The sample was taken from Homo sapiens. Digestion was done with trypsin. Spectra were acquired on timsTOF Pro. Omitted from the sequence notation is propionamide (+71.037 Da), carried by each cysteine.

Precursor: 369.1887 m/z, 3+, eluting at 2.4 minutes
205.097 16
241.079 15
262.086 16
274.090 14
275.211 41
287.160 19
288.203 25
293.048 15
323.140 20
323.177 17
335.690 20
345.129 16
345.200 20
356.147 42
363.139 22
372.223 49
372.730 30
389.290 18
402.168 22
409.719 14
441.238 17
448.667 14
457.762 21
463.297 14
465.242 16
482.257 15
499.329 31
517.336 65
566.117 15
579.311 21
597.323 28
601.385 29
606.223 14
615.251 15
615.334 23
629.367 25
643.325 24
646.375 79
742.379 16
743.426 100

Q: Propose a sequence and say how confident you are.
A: CSTPEEIKK, probability 99%

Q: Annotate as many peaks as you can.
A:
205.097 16 unassigned
241.079 15 unassigned
262.086 16 b2+
274.090 14 unassigned
275.211 41 y2+
287.160 19 unassigned
288.203 25 unassigned
293.048 15 unassigned
323.140 20 unassigned
323.177 17 unassigned
335.690 20 unassigned
345.129 16 b3-H2O+
345.200 20 unassigned
356.147 42 internal PEE
363.139 22 b3+
372.223 49 y6++
372.730 30 unassigned
389.290 18 unassigned
402.168 22 unassigned
409.719 14 unassigned
441.238 17 unassigned
448.667 14 unassigned
457.762 21 unassigned
463.297 14 unassigned
465.242 16 unassigned
482.257 15 unassigned
499.329 31 y4-H2O+
517.336 65 y4+
566.117 15 unassigned
579.311 21 unassigned
597.323 28 internal PEEIK
601.385 29 unassigned
606.223 14 unassigned
615.251 15 unassigned
615.334 23 unassigned
629.367 25 unassigned
643.325 24 unassigned
646.375 79 y5+
742.379 16 unassigned
743.426 100 y6+

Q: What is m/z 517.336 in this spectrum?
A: Ion y4+ is the peak at m/z 517.336: the last 4 residues (EIKK), charge 1+.

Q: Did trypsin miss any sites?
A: It contains 1, located after K8.

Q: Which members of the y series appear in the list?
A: y2, y4, y5 and y6.

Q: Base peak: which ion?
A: You are looking at y6+ at m/z 743.426, which corresponds to the last 6 residues (PEEIKK), charge 1+.